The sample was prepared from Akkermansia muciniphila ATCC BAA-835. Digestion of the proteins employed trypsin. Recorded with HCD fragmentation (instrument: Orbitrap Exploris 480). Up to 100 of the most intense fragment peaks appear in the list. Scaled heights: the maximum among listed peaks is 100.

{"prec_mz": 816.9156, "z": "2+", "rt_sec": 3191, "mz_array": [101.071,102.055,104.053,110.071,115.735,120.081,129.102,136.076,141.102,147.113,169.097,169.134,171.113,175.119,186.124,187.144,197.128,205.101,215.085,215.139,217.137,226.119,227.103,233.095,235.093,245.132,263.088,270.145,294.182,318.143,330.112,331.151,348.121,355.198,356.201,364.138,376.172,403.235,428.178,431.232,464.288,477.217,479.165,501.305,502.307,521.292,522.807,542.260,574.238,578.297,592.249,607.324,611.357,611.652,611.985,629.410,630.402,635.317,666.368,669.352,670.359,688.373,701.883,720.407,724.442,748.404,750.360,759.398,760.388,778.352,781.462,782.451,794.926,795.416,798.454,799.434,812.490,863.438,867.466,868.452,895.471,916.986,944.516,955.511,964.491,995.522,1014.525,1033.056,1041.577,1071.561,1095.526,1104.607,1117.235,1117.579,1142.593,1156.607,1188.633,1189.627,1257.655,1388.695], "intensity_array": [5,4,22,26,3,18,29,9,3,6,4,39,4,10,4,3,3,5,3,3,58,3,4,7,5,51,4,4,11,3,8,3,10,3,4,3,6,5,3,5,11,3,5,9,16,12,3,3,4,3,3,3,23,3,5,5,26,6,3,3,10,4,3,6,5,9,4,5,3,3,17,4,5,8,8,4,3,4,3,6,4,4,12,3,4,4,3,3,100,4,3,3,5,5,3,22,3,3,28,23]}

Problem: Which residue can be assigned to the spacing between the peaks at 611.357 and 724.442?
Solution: The observed gap, 113.085, agrees with the residue mass of leucine or isoleucine (L/I), 113.084.

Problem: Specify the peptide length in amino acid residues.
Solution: 14 residues long.

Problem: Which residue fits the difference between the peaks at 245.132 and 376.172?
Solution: Between the peaks lies a gap of 131.040, matching methionine (M), for which the residue mass is 131.040.

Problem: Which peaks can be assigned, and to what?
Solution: 147.113 = y1, 294.182 = y2, 464.288 = y4, 611.357 = y5, 724.442 = y6, 781.462 = y7, 1041.577 = y9, 521.292 = y9^2, 1156.607 = y10, 1257.655 = y11, 1388.695 = y12, 245.132 = b2, 376.172 = b3, 477.217 = b4, 592.249 = b5, 129.102 = y1-H2O, 574.238 = b5-H2O, 217.137 = a2, 171.113 = int(GI), 205.101 = int(MT-CO), 215.085 = int(MT-H2O), 233.095 = int(MT), 235.093 = int(MM-CO), 263.088 = int(MM), 318.143 = int(PYG), 330.112 = int(MTD-H2O), 348.121 = int(MTD), 364.138 = int(MMT), 431.232 = int(PYGI), 479.165 = int(MMTD), 578.297 = int(PYGIF), 635.317 = int(PYGIFG), 104.053 = imm. M, 120.081 = imm. F, 136.076 = imm. Y

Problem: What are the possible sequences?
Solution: LMMTDPYGIFGIFK (very high)

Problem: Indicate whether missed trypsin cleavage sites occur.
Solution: None.

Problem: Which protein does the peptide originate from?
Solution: Sel1 domain protein repeat-containing protein (Amuc_2163, B2UPU2), residues 111 to 124.